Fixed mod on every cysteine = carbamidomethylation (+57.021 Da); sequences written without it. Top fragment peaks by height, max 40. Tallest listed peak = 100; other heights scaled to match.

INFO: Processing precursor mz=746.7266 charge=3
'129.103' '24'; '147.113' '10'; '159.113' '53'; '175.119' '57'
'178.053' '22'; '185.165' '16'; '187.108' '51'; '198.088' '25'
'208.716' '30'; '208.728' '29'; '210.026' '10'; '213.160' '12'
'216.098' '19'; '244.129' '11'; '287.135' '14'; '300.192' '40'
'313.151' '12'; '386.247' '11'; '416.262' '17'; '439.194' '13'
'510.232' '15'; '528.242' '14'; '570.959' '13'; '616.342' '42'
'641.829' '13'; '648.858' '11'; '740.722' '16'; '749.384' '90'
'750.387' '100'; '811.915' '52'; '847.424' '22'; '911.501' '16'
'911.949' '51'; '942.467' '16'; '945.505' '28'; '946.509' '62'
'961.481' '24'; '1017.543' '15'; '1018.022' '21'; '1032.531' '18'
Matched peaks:
175.119 y1
416.262 y3
616.342 y5
942.467 y8
641.829 y11 2+
187.108 b2
300.192 b3
648.858 b12 2+
811.915 b15 2+
911.949 b17 2+
1032.531 b19 2+
961.481 y17-NH3 2+
1018.022 y18-NH3 2+
159.113 a2
740.722 precursor-H2O 3+
185.165 int(VL-CO)
213.160 int(VL)
Candidates:
  SVLVEASNRPSRPNDAELQR - probable, 90%
Modified residues: none
Theoretical neutral mass: 2237.1513 Da
Error: +3.0 ppm
Explained intensity: 46%
Observed mass: 2237.158 Da
Residues the ladder does not order: S1-V2, V4-R9, P10-R12, P13-D15, A16-E17, L18-Q19

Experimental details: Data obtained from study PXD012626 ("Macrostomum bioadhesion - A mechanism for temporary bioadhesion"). The sample was taken from Macrostomum lignano. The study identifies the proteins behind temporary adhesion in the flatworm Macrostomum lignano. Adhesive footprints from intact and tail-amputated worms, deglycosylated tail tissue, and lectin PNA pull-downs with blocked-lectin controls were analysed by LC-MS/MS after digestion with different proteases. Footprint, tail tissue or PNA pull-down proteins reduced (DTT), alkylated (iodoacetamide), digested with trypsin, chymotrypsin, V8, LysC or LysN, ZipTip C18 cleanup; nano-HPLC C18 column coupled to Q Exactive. Recorded for this sample: strain: DV1; material: tail tissue; extract: deglycosylated. Digested with trypsin. Mass spectrometer: Q Exactive. Fragmentation method: HCD.